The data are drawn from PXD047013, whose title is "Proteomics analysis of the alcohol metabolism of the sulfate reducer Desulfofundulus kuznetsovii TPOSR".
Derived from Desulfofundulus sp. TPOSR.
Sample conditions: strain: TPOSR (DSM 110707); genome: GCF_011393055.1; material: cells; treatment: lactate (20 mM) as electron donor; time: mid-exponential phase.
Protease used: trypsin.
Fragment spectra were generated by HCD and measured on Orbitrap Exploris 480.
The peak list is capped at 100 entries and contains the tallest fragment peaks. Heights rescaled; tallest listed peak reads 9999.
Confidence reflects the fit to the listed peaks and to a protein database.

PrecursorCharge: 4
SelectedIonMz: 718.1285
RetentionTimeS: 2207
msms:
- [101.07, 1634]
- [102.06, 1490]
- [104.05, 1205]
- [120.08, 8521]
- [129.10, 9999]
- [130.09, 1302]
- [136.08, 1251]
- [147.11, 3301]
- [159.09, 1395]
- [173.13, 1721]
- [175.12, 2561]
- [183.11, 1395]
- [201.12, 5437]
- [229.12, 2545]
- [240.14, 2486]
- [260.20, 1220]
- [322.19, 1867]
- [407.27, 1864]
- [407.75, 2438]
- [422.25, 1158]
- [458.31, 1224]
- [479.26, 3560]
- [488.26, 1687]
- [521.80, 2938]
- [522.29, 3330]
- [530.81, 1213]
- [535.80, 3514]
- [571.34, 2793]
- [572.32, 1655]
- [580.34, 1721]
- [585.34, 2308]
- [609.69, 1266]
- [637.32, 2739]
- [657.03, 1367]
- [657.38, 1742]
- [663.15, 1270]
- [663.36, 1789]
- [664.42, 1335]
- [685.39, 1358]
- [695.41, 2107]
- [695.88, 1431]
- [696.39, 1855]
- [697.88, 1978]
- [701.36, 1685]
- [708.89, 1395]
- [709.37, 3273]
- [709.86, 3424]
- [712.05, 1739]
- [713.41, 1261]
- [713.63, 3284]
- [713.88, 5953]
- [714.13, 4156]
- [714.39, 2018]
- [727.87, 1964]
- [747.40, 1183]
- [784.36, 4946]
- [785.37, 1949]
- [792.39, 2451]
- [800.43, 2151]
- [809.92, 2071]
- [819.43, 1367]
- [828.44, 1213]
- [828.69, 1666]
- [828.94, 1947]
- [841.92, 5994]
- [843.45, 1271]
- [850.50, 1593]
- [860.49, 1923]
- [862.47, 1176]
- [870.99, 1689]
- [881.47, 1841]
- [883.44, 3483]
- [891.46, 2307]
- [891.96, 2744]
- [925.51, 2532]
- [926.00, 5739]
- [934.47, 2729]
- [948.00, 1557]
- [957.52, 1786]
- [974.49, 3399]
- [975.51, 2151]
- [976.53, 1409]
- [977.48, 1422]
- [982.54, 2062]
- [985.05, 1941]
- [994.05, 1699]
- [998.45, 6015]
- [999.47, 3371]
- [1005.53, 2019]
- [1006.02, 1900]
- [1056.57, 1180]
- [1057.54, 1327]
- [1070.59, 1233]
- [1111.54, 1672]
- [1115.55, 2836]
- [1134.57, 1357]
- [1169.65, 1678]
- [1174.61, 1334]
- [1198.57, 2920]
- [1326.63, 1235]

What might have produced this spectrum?
EVKDKIFDLVVEKQSIDVM[Oxidation]DDFLK [almost certain]

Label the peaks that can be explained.
* 101.07 = Imm-Q
* 102.06 = a1+
* 104.05 = Imm-M
* 120.08 = Imm-F
* 129.10 = y1-H2O+
* 130.09 = y1-NH3+
* 147.11 = y1+
* 201.12 = a2+
* 229.12 = b2+
* 260.20 = y2+
* 407.27 = y3+
* 479.26 = b8-H2O++
* 488.26 = b8++
* 522.29 = y4+
* 535.80 = b9-H2O++
* 585.34 = b10-H2O++
* 637.32 = y5+
* 695.41 = b6-H2O+
* 696.39 = b6-NH3+
* 713.41 = b6+
* 713.63 = precursor-H2O++++
* 713.88 = precursor-NH3++++
* 714.13 = precursor-NH3++++ isotope
* 727.87 = y12++
* 784.36 = y6+
* 792.39 = y13++
* 809.92 = y14-CH4SO++
* 819.43 = y7-CH4SO+
* 841.92 = y14++
* 843.45 = b7-NH3+
* 860.49 = b7+
* 870.99 = b15-H2O++
* 883.44 = y7+
* 891.46 = y15++
* 891.96 = y15++ isotope
* 948.00 = y16++
* 957.52 = b8-H2O+
* 975.51 = b8+
* 985.05 = b17-H2O++
* 994.05 = b17++
* 998.45 = y8+
* 1005.53 = y17++
* 1070.59 = b9-H2O+
* 1111.54 = y9+
* 1134.57 = y10-CH4SO+
* 1169.65 = b10-H2O+
* 1174.61 = b20++
* 1198.57 = y10+
* 1326.63 = y11+

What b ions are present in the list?
b2, b6, b7, b8, b17 and b20.

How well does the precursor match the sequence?
The deviation from the calculated m/z of 718.1280 is +0.6 ppm.

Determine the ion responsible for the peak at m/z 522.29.
m/z 522.29 is assigned as y4+, that is, the last 4 residues (DFLK), charge 1+.